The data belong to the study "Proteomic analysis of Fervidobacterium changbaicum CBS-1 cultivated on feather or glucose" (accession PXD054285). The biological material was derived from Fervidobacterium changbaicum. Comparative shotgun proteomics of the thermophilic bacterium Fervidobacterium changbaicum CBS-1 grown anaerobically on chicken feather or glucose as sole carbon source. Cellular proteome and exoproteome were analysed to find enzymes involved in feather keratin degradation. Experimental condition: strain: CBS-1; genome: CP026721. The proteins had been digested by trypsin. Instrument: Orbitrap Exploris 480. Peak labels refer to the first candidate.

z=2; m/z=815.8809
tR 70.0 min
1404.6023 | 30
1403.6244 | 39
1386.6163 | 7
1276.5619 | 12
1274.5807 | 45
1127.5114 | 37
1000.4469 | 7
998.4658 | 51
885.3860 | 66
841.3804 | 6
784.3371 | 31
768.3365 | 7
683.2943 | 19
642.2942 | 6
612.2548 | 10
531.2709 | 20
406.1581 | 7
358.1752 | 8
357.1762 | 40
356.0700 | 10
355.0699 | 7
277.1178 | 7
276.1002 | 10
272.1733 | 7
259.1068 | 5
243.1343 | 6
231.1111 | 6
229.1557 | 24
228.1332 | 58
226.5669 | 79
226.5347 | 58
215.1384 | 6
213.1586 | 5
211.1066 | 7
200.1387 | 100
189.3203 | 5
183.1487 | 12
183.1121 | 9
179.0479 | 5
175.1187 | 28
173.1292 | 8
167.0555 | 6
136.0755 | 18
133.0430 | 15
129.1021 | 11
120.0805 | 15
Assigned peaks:
y(1) +R: 175.1187
y(4) +C(+57.02)NY: 612.2548
y(5) +A: 683.2943
y(6) +T: 784.3371
y(7) +T: 885.3860
y(8) +I: 998.4658
y(9) +E: 1127.5114
y(10) +F: 1274.5807
y(11) +E: 1403.6244
b(2) +NI: 228.1332
b(3) +E: 357.1762
b(2)-NH3: 211.1066
a(2): 200.1387
internal IT: 215.1384
internal IE: 243.1343
internal EF-H2O: 259.1068
internal EF: 277.1178
internal EFE: 406.1581
F immonium: 120.0805
C(cam) immonium: 133.0430
Y immonium: 136.0755
Rank 1: NIEFEITTAC(+57.02)NYR [0.99]
Modified residues: carbamidomethylation on C10; Molecular formula: C70H107N19O24S; Precursor error: +0.9 ppm; Intensity explained: 63%; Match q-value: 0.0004; Protein: Radical SAM protein (CBS1_03505, A0ABX5QV52); Position in protein: 10-22; Protein's organism: Fervidobacterium changbaicum; Order not shown by the fragments: N1-I2, C10-Y12